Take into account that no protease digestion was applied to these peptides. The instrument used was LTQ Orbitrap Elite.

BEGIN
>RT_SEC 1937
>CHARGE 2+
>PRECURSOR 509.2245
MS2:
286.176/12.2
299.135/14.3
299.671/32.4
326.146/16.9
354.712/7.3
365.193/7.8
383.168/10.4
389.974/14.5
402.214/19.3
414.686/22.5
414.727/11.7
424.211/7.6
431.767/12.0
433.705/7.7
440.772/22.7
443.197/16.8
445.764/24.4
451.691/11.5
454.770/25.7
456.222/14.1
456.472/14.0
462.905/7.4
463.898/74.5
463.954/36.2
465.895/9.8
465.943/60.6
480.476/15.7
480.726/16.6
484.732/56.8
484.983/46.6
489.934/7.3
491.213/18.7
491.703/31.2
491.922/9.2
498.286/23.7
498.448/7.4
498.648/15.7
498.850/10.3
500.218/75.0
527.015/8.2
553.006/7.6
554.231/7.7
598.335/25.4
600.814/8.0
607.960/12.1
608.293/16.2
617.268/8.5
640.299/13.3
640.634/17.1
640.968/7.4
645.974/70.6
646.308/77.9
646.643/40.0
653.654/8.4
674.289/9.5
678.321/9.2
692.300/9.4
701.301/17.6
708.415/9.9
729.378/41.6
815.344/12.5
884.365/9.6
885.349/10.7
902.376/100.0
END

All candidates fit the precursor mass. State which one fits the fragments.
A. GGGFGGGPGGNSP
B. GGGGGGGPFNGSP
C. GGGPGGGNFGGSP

C, that is, GGGPGGGNFGGSP. Matching the b and y ions to the spectrum gives 3 for A, 2 for B and 7 for C.

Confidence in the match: 99%
Annotated peaks:
692.300 → y8+
326.146 → b5+
383.168 → b6+
554.231 → b8+
701.301 → b9+
815.344 → b11+
902.376 → b12+
299.135 → y4-H2O+
617.268 → y7-H2O+
674.289 → y8-H2O+
884.365 → b12-H2O+
885.349 → b12-NH3+
500.218 → precursor-H2O++